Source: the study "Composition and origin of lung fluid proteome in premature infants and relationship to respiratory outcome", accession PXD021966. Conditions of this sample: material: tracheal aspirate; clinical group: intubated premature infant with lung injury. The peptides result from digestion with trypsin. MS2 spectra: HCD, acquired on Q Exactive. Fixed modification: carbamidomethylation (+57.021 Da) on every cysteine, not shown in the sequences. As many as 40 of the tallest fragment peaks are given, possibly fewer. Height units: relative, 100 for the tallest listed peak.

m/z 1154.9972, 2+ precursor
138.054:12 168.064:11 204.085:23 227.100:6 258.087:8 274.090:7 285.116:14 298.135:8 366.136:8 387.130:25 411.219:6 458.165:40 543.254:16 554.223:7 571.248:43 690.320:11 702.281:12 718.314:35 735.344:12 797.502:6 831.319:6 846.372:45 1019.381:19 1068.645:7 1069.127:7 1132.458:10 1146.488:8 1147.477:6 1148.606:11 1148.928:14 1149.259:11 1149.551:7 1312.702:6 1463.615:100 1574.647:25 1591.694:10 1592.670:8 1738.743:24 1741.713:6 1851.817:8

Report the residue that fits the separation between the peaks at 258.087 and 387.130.
The residue matching the gap of 129.043 is glutamate (E), residue mass 129.043.

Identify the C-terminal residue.
E = glutamate.

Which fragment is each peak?
227.100 (PE internal); 258.087 (b2); 285.116 (y2); 298.135 (PEA internal); 387.130 (b3); 411.219 (PEAL internal); 458.165 (b4); 543.254 (a5); 571.248 (b5); 690.320 (a6); 702.281 (y6); 718.314 (b6); 831.319 (y7); 846.372 (b7); 1019.381 (y9); 1132.458 (y10); 1146.488 (precursor-NH3++); 1463.615 (y13); 1574.647 (y14-NH3); 1738.743 (y15); 1851.817 (y16)

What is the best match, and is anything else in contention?
CPEALFQPSFLGMESCGIHE (confidence 99%)

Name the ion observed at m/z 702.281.
m/z 702.281 represents y6, namely the last 6 residues (SCGIHE), charge 1+.